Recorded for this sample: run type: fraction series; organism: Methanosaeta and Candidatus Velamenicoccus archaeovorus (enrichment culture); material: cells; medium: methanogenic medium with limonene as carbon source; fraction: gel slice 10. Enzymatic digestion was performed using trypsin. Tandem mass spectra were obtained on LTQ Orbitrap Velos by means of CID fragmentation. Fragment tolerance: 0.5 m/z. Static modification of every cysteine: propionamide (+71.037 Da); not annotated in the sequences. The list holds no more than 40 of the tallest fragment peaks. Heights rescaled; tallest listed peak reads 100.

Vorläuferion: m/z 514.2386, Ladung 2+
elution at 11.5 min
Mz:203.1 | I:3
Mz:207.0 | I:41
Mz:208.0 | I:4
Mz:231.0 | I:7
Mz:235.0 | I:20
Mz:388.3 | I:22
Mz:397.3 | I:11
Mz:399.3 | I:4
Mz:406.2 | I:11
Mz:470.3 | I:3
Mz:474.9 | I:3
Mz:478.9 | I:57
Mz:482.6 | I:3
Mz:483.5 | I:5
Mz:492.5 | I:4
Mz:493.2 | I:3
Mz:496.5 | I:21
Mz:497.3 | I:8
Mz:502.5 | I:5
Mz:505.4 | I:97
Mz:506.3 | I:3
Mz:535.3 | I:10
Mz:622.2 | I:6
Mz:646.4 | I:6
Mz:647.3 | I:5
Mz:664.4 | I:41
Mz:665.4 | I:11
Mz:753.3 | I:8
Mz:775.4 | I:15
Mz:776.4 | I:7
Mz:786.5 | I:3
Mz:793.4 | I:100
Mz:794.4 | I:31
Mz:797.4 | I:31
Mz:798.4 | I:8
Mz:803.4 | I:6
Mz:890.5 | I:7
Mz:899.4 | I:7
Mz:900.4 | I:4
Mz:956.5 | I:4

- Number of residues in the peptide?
  8 residues long.

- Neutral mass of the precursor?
  The calculation (m/z − 1.00728) × 2 returns 1026.463 Da.

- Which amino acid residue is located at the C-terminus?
  K (lysine).

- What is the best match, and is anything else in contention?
  AYEEEMKK 90%

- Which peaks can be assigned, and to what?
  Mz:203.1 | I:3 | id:unknown
Mz:207.0 | I:41 | id:a2
Mz:208.0 | I:4 | id:unknown
Mz:231.0 | I:7 | id:unknown
Mz:235.0 | I:20 | id:b2
Mz:388.3 | I:22 | id:y3-H2O or y6-H2O++
Mz:397.3 | I:11 | id:y6++
Mz:399.3 | I:4 | id:unknown
Mz:406.2 | I:11 | id:y3
Mz:470.3 | I:3 | id:unknown
Mz:474.9 | I:3 | id:unknown
Mz:478.9 | I:57 | id:y7++
Mz:482.6 | I:3 | id:unknown
Mz:483.5 | I:5 | id:unknown
Mz:492.5 | I:4 | id:unknown
Mz:493.2 | I:3 | id:b4
Mz:496.5 | I:21 | id:unknown
Mz:497.3 | I:8 | id:unknown
Mz:502.5 | I:5 | id:unknown
Mz:505.4 | I:97 | id:precursor-H2O++
Mz:506.3 | I:3 | id:unknown
Mz:535.3 | I:10 | id:y4
Mz:622.2 | I:6 | id:b5
Mz:646.4 | I:6 | id:y5-H2O
Mz:647.3 | I:5 | id:unknown
Mz:664.4 | I:41 | id:y5
Mz:665.4 | I:11 | id:y5 isotope
Mz:753.3 | I:8 | id:b6
Mz:775.4 | I:15 | id:y6-H2O
Mz:776.4 | I:7 | id:unknown
Mz:786.5 | I:3 | id:unknown
Mz:793.4 | I:100 | id:y6
Mz:794.4 | I:31 | id:y6 isotope
Mz:797.4 | I:31 | id:unknown
Mz:798.4 | I:8 | id:unknown
Mz:803.4 | I:6 | id:unknown
Mz:890.5 | I:7 | id:unknown
Mz:899.4 | I:7 | id:unknown
Mz:900.4 | I:4 | id:unknown
Mz:956.5 | I:4 | id:y7